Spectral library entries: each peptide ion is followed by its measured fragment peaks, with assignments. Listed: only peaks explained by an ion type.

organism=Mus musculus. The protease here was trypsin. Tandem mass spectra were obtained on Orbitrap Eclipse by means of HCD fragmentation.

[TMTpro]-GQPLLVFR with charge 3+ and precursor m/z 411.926
[120.081 7][imm. F]  [158.093 5][y1-17]  [175.119 16][y1]  [183.149 13][internal PL-28]
[185.165 5][internal LV-28]  [211.144 6][internal PL]  [213.160 3][internal LV]  [219.149 3][internal VF-28]
[227.176 2][internal LL]  [247.144 2][internal VF]  [305.161 16][y2-17]  [305.215 6][tag ion]
[322.188 10][y2]  [324.228 3][internal PLL]  [334.241 2][a1]  [362.236 32][b1]
[372.743 1][y6^2]  [404.230 3][y3-17]  [421.256 25][y3]  [462.300 20][a2]
[473.268 14][b2-17]  [490.295 100][b2]  [517.313 3][y4-17]  [534.340 63][y4]
[647.424 18][y5]  [672.436 3][a4]  [683.405 4][b4-17]  [700.431 4][b4]
[744.477 12][y6]
Assignment confidence: firm, 99%

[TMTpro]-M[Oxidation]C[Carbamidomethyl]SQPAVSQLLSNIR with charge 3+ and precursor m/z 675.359
[141.102 10][internal PA-28]  [169.097 27][internal PA]  [175.119 15][y1]  [198.087 6][internal SQ-18]
[216.098 9][internal SQ]  [268.166 9][internal PAV]  [305.215 17][tag ion]  [402.246 8][y3]
[452.250 40][b1]  [489.278 26][y4]  [548.282 7][b2-64]  [602.362 45][y5]
[612.280 20][b2]  [635.316 8][b3-64]  [681.302 11][b3-18]  [699.313 18][b3]
[715.446 36][y6]  [763.372 19][b4-64]  [799.376 15][a4]  [809.360 6][b4-18]
[826.479 6][y7-17]  [827.371 87][b4]  [843.505 27][y7]  [912.526 6][y8-18]
[913.511 6][y8-17]  [930.537 99][y8]  [931.467 5][b6-64]  [978.435 5][b6-17]
[995.461 13][b6]  [1029.605 51][y9]  [1094.531 5][b7]  [1100.643 17][y10]
[1197.695 100][y11]
Assignment confidence: firm, 99%

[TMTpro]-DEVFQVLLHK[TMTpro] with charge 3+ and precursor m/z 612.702
[110.071 16][imm. H]  [120.081 38][imm. F]  [251.150 4][internal LH]  [276.134 18][internal FQ]
[294.693 44][y2^2]  [305.214 12][tag ion]  [351.235 6][y3^2]  [375.203 4][internal VFQ]
[407.777 6][y4^2]  [420.241 7][b1]  [451.320 95][y1]  [549.284 26][b2]
[570.369 5][y2-18]  [588.379 78][y2]  [620.358 6][a3]  [648.352 100][b3]
[701.463 35][y3]  [767.425 5][a4]  [795.421 52][b4]  [814.548 25][y4]
[895.484 5][a5]  [913.615 8][y5]  [923.480 81][b5]  [994.553 6][a6]
[1022.548 39][b6]  [1135.632 23][b7]  [1188.740 5][y7]  [1248.718 7][b8]
Assignment confidence: firm, 99%

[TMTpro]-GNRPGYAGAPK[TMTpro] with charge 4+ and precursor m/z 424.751
[136.076 10][imm. Y]  [274.690 49][y2^2]  [305.215 15][tag ion]  [316.694 3][b3^2]
[362.236 3][b1]  [385.218 2][b5-17^2]  [393.731 6][b5^2]  [451.320 100][y1]
[475.262 14][b6^2]  [510.781 12][b7^2]  [539.292 47][b8^2]  [548.373 30][y2]
[574.810 10][b9^2]  [615.353 6][b3-17]  [769.428 11][b5-17]  [1077.573 2][b8]
Assignment confidence: firm, 99%